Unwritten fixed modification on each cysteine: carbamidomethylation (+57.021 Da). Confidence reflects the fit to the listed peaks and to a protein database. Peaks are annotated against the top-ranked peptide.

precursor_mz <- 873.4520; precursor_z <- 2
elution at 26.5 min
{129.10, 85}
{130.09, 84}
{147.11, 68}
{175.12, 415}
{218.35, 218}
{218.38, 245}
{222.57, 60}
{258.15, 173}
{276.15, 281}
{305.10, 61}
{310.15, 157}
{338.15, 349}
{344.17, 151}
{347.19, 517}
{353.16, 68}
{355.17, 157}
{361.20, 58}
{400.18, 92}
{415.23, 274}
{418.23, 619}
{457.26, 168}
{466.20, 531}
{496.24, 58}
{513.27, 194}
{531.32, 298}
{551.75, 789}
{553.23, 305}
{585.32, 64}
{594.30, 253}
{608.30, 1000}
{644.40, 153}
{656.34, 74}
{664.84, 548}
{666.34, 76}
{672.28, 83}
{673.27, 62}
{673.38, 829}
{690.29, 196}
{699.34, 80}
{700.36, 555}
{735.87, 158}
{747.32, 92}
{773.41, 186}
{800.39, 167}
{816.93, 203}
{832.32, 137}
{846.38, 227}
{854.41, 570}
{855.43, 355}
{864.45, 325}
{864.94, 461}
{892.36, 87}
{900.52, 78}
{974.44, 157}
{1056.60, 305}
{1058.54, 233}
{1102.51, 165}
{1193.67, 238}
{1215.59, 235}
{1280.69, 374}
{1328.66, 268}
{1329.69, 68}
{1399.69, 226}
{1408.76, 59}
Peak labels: 147.11 is y1 | 276.15 is y2 | 347.19 is y3 | 418.23 is y4 | 531.32 is y5 | 644.40 is y6 | 900.52 is y8 | 1056.60 is y10 | 1193.67 is y11 | 1280.69 is y12 | 1408.76 is y13 | 773.41 is y14 2+ | 816.93 is y15 2+ | 338.15 is b3 | 466.20 is b4 | 553.23 is b5 | 690.29 is b6 | 747.32 is b7 | 846.38 is b8 | 974.44 is b9 | 1102.51 is b10 | 551.75 is b10 2+ | 1215.59 is b11 | 608.30 is b11 2+ | 1328.66 is b12 | 664.84 is b12 2+ | 1399.69 is b13 | 700.36 is b13 2+ | 735.87 is b14 2+ | 800.39 is b15 2+ | 129.10 is y1-H2O | 130.09 is y1-NH3 | 258.15 is y2-H2O | 672.28 is b6-H2O | 673.27 is b6-NH3 | 310.15 is a3 | 864.45 is p-H2O 2+ | 864.94 is p-NH3 2+ | 353.16 is SHQ internal
Rank 1: [Acetyl]-ASHQSHGVQQLLAAEK - 0.99
PTMs: acetylation on the N-terminus
Calculated monoisotopic mass: 1744.8856 Da
Error: +2.2 ppm
Matched intensity: 69%
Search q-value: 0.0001
Measured neutral mass: 1744.889 Da
Stretches of unproven order: none

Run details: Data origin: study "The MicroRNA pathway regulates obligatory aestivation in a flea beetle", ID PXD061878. Source organism: Psylliodes chrysocephalus. Sample conditions: material: whole body, adult females (pool of 4). Proteins were proteolysed with trypsin. The instrument was Q Exactive, and the fragmentation method was HCD.